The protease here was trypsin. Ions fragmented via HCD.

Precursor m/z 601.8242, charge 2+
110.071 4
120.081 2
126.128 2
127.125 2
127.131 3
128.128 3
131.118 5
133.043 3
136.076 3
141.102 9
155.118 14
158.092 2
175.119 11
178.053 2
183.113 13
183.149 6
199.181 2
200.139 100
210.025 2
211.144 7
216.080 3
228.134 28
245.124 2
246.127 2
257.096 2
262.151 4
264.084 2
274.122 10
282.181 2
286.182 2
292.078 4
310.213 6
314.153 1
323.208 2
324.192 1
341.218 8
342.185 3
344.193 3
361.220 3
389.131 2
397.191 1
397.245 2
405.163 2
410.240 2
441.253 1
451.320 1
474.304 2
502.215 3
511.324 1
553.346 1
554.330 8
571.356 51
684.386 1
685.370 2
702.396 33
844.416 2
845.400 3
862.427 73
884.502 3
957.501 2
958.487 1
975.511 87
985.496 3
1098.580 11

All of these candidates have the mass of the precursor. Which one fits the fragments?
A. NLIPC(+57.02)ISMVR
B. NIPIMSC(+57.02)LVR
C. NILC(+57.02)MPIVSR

Final answer: C, NILC(+57.02)MPIVSR. Counting the matched b and y ions gives 5 for A, 3 for B and 11 for C.

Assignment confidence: 99%
Peak assignments: {"133.043": "C(cam) immonium", "158.092": "y1-NH3", "175.119": "y1", "183.149": "PI-CO internal", "200.139": "a2", "211.144": "PI internal", "228.134": "b2", "245.124": "y2-NH3", "246.127": "LC(+57.02)-CO internal", "262.151": "y2", "264.084": "C(+57.02)M-CO internal", "274.122": "LC(+57.02) internal", "286.182": "y5 2+", "292.078": "C(+57.02)M internal", "310.213": "PIV internal", "323.208": "b3-H2O", "324.192": "b3-NH3", "341.218": "b3", "342.185": "MPI internal", "344.193": "y3-NH3", "361.220": "y3", "389.131": "C(+57.02)MP internal", "397.245": "PIVS internal", "405.163": "LC(+57.02)M internal", "441.253": "MPIV internal", "474.304": "y4", "502.215": "LC(+57.02)MP internal", "553.346": "y5-H2O", "554.330": "y5-NH3", "571.356": "y5", "684.386": "y6-H2O", "685.370": "y6-NH3", "702.396": "y6", "844.416": "y7-H2O", "845.400": "y7-NH3", "862.427": "y7", "957.501": "y8-H2O", "958.487": "y8-NH3", "975.511": "y8"}